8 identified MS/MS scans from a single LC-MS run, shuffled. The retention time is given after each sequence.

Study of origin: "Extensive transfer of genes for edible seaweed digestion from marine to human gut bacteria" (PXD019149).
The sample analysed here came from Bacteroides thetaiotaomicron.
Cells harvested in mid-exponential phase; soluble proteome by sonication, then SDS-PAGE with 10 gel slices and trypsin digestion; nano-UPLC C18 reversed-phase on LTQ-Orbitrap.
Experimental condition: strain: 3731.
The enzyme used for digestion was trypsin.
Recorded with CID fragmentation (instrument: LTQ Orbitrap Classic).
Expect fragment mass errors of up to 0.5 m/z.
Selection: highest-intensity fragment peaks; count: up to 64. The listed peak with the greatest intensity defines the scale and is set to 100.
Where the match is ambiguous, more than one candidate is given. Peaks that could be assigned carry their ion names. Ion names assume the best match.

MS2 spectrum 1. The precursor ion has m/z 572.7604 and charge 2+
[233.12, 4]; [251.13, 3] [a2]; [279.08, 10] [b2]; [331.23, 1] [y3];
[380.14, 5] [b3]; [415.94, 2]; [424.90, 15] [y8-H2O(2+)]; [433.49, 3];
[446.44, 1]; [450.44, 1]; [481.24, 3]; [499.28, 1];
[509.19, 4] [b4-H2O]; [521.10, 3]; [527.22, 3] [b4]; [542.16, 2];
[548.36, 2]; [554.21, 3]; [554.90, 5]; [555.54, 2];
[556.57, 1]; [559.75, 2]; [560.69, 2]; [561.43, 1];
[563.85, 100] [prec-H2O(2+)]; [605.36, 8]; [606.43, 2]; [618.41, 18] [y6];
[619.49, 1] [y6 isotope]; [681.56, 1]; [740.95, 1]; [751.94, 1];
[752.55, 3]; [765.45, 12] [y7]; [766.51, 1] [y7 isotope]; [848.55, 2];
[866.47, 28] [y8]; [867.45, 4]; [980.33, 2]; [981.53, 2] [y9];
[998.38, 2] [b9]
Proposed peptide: YDTFGDDALK (confidence 99%)
Elution time: 44.8 minutes

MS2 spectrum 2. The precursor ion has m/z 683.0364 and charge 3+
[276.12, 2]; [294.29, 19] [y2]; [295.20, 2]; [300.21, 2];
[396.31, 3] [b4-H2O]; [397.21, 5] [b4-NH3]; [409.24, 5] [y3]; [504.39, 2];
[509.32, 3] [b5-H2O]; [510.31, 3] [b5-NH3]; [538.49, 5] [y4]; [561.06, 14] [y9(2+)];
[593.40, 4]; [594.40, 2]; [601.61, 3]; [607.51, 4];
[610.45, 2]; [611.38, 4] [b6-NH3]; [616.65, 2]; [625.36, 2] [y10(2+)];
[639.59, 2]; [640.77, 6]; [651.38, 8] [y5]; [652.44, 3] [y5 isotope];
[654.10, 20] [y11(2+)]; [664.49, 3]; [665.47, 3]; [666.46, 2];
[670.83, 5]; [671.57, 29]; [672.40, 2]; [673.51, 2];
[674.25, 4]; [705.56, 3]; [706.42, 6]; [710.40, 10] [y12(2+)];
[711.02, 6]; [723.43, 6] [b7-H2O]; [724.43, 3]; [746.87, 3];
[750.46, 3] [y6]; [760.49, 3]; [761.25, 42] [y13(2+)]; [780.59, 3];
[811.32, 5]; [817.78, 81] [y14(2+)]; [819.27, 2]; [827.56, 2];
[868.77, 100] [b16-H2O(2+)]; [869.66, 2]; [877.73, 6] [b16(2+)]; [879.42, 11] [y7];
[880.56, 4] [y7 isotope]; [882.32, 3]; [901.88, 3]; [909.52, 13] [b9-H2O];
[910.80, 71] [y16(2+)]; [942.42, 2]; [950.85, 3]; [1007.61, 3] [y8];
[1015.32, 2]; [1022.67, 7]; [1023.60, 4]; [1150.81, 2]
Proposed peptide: QVGELTIGELKEVLEDFK (confidence 99%)
Elution time: 76.5 minutes

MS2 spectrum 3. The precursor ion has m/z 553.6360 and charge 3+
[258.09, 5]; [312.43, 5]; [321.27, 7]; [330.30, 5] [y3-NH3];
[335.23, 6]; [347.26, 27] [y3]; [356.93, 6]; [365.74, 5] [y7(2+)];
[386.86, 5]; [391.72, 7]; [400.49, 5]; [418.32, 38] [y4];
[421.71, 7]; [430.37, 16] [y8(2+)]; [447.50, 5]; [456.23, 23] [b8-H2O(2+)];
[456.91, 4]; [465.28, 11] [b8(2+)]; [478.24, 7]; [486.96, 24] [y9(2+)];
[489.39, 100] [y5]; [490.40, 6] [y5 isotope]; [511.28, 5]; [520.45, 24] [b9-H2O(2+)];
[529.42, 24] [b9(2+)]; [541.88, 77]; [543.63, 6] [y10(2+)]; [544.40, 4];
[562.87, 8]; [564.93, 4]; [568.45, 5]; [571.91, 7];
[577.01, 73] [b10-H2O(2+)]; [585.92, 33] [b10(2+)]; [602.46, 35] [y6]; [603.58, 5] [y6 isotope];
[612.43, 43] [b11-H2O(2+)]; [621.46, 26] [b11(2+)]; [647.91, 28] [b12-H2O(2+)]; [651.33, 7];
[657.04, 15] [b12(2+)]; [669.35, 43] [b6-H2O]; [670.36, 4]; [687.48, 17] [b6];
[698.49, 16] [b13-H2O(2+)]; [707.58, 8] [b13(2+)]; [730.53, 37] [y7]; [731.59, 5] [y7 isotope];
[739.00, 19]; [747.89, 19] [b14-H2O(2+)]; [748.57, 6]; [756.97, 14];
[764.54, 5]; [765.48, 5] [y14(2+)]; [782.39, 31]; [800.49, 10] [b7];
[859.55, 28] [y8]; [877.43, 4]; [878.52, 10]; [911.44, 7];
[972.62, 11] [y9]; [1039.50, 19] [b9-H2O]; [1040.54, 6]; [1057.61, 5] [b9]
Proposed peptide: EDKNSIIEQIAATVK (confidence 99%)
Elution time: 71.2 minutes

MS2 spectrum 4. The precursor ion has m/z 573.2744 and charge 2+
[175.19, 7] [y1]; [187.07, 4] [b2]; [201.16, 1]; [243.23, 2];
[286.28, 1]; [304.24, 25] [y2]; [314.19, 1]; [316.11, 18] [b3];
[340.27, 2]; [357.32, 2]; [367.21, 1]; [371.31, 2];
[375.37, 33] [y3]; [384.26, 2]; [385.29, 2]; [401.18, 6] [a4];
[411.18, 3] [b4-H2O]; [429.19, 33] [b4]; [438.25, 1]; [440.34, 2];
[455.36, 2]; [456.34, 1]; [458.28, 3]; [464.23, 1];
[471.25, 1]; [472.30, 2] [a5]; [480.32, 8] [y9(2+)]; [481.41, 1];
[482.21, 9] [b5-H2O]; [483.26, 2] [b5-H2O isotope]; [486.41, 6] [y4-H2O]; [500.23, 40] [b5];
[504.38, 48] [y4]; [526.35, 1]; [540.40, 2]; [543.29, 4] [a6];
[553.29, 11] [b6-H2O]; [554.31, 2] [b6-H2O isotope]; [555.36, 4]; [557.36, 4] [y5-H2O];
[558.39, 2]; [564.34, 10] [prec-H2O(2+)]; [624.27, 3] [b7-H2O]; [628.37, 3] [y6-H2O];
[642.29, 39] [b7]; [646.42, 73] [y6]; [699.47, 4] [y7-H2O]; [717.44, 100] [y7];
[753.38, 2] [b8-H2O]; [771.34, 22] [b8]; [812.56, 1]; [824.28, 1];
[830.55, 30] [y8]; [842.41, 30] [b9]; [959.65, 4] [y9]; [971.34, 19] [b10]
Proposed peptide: DAEIAAAEAER (confidence 99%)
Elution time: 30.5 minutes

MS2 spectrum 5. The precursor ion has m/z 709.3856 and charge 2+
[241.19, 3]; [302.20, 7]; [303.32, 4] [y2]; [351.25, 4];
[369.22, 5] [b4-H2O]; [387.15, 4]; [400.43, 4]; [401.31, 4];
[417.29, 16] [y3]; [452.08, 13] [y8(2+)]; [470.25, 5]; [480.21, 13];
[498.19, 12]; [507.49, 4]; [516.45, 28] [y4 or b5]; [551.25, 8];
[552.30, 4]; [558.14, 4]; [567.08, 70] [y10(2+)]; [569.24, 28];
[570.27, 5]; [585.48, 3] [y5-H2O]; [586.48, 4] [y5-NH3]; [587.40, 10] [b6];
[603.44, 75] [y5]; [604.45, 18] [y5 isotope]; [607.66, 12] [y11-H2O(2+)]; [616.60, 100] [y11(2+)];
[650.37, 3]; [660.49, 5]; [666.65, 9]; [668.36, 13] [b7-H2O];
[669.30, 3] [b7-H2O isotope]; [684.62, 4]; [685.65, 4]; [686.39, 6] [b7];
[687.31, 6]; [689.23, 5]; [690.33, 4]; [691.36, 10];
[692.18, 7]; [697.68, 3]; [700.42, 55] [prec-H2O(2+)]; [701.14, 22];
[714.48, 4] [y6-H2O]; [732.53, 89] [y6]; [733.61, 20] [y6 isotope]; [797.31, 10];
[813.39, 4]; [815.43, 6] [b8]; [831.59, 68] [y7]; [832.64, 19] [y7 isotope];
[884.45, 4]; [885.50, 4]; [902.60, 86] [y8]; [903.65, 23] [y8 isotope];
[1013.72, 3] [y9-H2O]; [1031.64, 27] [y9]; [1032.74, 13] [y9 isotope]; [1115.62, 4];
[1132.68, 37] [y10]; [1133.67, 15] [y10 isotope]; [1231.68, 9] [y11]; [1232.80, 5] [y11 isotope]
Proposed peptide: SVVTEAVESVNKR (confidence 99%)
Elution time: 47.7 minutes

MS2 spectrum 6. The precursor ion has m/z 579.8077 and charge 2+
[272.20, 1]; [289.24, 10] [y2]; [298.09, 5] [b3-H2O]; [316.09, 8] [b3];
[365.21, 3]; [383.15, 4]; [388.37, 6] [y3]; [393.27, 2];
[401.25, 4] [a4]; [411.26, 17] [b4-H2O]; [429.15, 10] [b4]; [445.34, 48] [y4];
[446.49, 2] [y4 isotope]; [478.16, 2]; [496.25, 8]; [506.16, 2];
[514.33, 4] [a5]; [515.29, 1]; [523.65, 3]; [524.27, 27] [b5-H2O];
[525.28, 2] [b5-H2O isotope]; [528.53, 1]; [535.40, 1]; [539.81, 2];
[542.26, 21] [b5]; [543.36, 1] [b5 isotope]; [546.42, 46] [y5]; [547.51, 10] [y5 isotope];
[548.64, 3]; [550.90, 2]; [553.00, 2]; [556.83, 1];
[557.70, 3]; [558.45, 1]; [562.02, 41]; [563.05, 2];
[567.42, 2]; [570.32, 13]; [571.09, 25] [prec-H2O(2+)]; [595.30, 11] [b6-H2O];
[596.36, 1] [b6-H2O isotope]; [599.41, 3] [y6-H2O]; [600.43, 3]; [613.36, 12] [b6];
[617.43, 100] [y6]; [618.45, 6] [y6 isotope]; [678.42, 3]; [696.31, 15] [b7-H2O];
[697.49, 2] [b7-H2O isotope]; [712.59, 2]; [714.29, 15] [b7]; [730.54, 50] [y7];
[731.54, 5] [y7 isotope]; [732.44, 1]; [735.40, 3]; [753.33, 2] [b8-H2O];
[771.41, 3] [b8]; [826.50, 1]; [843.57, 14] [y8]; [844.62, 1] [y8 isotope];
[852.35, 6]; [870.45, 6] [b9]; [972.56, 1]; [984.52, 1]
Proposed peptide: EGEIIATGVNR (confidence 99%)
Elution time: 34.9 minutes

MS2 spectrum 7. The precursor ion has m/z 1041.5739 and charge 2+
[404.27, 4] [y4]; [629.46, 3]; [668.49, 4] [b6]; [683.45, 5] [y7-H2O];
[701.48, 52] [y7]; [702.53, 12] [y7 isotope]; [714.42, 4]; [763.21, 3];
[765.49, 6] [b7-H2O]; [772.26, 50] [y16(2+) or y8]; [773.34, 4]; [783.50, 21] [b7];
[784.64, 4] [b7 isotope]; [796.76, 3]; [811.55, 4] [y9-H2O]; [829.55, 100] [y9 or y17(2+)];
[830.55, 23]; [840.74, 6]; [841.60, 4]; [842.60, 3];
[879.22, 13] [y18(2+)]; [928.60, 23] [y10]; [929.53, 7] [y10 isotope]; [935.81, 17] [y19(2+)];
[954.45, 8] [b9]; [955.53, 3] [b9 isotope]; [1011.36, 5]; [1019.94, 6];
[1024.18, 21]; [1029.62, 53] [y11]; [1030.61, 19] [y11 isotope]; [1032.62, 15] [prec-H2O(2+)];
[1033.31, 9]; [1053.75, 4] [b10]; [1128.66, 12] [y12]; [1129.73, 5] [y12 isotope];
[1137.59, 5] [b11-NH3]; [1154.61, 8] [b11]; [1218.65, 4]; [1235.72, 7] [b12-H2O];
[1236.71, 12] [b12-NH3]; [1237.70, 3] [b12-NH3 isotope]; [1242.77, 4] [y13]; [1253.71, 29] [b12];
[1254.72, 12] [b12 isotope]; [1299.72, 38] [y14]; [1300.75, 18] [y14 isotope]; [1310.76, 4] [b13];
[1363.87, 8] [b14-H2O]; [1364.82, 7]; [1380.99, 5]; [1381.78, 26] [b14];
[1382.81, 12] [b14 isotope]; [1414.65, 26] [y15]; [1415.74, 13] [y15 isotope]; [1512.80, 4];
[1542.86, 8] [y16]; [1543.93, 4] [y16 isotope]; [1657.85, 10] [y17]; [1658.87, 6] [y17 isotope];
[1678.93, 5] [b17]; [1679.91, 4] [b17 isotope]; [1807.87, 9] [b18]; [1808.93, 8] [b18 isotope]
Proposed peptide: VLLVDKDGNVTVGAPTVEGAK (confidence 99%)
Elution time: 53.8 minutes

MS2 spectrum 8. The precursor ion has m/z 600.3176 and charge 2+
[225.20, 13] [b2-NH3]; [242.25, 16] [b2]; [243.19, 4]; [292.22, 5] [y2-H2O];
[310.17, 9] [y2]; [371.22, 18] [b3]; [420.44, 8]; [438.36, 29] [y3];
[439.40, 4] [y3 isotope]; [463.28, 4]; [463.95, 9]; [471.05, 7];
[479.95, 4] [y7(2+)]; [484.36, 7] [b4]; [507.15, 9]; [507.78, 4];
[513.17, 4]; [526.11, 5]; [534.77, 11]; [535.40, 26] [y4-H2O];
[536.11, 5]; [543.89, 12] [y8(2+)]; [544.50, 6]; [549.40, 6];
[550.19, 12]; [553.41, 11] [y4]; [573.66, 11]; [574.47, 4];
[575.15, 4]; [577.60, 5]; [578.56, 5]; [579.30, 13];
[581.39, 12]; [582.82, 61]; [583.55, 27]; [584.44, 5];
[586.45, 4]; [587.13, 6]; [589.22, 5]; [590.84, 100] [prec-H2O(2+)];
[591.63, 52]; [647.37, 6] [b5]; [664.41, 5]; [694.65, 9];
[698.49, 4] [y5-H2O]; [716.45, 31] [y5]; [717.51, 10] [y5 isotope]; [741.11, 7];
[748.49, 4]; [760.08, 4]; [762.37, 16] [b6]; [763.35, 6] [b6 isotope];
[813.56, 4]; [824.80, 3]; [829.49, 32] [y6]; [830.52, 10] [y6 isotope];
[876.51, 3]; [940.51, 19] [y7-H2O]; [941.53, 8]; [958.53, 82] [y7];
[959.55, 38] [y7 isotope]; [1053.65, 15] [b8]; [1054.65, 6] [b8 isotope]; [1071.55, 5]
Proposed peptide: LQELYDKYK (confidence 99%)
Elution time: 36.8 minutes